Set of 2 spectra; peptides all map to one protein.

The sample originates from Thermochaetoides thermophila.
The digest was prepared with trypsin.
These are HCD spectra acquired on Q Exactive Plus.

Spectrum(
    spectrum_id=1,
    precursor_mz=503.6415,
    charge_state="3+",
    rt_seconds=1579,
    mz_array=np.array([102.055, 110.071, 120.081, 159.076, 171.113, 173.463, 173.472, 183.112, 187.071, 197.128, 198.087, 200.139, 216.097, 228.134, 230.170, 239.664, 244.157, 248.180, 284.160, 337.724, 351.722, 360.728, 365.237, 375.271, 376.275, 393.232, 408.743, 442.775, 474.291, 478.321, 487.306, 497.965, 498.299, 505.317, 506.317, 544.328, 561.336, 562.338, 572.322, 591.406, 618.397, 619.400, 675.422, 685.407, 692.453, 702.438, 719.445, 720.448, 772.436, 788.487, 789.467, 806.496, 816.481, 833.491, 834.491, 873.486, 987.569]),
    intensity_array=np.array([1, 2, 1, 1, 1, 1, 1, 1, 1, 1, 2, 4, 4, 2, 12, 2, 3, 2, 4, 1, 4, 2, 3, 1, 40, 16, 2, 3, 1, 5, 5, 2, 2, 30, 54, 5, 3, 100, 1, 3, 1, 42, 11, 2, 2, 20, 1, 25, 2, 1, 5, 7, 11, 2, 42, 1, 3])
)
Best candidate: [TMT6plex]-YILTNLGEK[TMT6plex]
Est. probability: 0.99
Peak assignments:
102.06 → imm. E
159.08 → int. GE-CO
171.11 → int. LG
187.07 → int. GE
198.09 → int. TN-H2O
200.14 → int. NL-CO
216.10 → int. TN
228.13 → int. NL
230.17 → cleaved tag
244.16 → y(2)-H2O²⁺
365.24 → a(1)
376.28 → y(1)
393.23 → b(1)
478.32 → a(2)
487.31 → y(2)-H2O
497.97 → precursor-NH3³⁺
498.30 → precursor-NH3³⁺+i
505.32 → y(2)
506.32 → b(2)
544.33 → y(3)-H2O
562.34 → y(3)
591.41 → a(3)
619.40 → b(3)
675.42 → y(4)
692.45 → a(4)
702.44 → b(4)-H2O
720.45 → b(4)
772.44 → y(5)-NH3
789.47 → y(5)
806.50 → a(5)
816.48 → b(5)-H2O
834.49 → b(5)
873.49 → y(6)-NH3
987.57 → b(7)-NH3

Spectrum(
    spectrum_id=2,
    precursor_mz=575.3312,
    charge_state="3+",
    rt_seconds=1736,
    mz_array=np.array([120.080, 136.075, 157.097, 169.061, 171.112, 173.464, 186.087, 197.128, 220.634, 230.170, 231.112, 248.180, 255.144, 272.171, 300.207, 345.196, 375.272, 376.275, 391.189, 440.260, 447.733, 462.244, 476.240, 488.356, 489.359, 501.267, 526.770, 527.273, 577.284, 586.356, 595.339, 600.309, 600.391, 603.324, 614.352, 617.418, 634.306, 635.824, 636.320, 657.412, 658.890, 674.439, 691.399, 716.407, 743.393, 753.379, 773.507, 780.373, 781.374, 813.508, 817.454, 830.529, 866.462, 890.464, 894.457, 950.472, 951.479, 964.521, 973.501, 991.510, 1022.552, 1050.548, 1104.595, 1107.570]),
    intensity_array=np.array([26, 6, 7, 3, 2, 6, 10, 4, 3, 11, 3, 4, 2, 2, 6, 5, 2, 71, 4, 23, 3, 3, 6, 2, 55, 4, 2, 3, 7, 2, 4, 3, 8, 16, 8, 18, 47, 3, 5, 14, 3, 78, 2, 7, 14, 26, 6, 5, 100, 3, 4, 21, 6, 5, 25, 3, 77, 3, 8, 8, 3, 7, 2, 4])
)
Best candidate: [TMT6plex]-DMTGFIGVGQLK[TMT6plex]
Est. probability: 0.99
Peak assignments:
120.08 → imm. F
157.10 → int. GV
171.11 → int. IG
186.09 → int. GQ
230.17 → cleaved tag
345.20 → b(1)
376.28 → y(1)
476.24 → b(2)
489.36 → y(2)
577.28 → b(3)
600.39 → y(3)-NH3
617.42 → y(3)
634.31 → b(4)
657.41 → y(4)-NH3
674.44 → y(4)
753.38 → a(5)
773.51 → y(5)
781.37 → b(5)
813.51 → y(6)-NH3
830.53 → y(6)
866.46 → a(6)
894.46 → b(6)
951.48 → b(7)
1022.55 → a(8)
1050.55 → b(8)
1107.57 → b(9)

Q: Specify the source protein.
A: Calmodulin (CTHT_0036700, G0S7L0, Chaetomium thermophilum).

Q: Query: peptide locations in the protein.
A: DMTGFIGVGQLK (87-98), YILTNLGEK (99-107).

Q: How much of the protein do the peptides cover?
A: Of the 139 residues in the protein, the peptides cover 21, or 15%.